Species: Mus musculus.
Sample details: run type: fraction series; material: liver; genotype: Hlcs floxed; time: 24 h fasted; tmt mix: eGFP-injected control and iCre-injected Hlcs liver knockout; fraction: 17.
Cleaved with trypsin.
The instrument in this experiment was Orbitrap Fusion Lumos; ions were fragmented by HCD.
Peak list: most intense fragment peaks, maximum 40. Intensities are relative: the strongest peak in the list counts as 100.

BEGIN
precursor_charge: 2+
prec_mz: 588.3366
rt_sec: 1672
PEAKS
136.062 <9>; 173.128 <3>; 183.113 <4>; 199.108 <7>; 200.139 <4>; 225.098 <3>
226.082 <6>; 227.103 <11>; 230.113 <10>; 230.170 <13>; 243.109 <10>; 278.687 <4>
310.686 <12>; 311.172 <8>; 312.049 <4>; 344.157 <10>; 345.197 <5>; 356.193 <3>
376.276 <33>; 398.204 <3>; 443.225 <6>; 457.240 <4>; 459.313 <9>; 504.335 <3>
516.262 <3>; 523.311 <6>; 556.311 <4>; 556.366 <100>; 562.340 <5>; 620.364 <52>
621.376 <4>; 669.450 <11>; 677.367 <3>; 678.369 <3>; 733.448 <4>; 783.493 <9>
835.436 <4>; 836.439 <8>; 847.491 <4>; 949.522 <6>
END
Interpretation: VTQNLPM[Oxidation]K[TMT6plex]
Chance of being right: 99%
Modified residues: oxidation on M7 and a TMT 6/10/11-plex tag on K8 | Calculated monoisotopic mass: 1174.6583 Da | Precursor error: +0.3 ppm | Share of listed intensity explained: 69% | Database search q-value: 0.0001 | Protein match: Heterogeneous nuclear ribonucleoprotein U-like protein 2 (Hnrnpul2, Q00PI9) | Protein positions: 296-303 | Measured neutral mass: 1174.659 Da | Order not shown by the fragments: V1-Q3
Peak identities: 173.128 [a2], 183.113 [b2-H2O], 230.170 [intact tag], 311.172 [b3-H2O], 344.157 [internal TQN], 356.193 [internal QNL], 376.276 [y1], 443.225 [b4], 457.240 [internal TQNL], 459.313 [y2-CH4SO], 523.311 [y2], 556.311 [b5], 556.366 [y3-CH4SO], 620.364 [y3], 669.450 [y4-CH4SO], 733.448 [y4], 783.493 [y5-CH4SO], 847.491 [y5]